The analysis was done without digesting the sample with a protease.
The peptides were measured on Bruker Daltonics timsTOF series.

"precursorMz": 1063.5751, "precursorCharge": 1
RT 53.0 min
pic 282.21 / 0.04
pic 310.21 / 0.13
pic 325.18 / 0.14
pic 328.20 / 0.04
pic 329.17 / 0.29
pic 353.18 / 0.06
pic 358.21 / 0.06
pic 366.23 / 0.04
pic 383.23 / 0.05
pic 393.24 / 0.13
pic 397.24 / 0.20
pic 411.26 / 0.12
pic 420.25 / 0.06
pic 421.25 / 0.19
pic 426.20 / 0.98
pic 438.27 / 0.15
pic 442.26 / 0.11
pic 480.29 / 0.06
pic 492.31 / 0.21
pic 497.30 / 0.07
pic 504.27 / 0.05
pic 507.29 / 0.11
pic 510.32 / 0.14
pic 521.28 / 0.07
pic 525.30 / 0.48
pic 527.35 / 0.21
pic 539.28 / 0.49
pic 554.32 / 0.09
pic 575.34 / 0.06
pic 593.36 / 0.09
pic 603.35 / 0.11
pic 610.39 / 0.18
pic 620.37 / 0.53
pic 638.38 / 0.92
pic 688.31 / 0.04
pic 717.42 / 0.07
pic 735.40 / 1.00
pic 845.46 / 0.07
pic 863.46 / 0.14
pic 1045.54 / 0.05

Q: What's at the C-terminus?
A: Tyrosine, Y.

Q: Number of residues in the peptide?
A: Length: 9 residues.

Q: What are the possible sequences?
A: TVQPVLPFY - 99%

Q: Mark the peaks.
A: 735.40 = y(6), 426.20 = y(3), 638.38 = b(6), 620.37 = b(6)-18, 539.28 = y(4), 525.30 = b(5), 329.17 = b(3), 610.39 = a(6), 438.27 = internal-QPVL, 863.46 = y(7), 310.21 = internal-PVL, 507.29 = b(5)-18, 554.32 = internal-PVLPF, 717.42 = b(7)-18, 497.30 = a(5), 358.21 = internal-LPF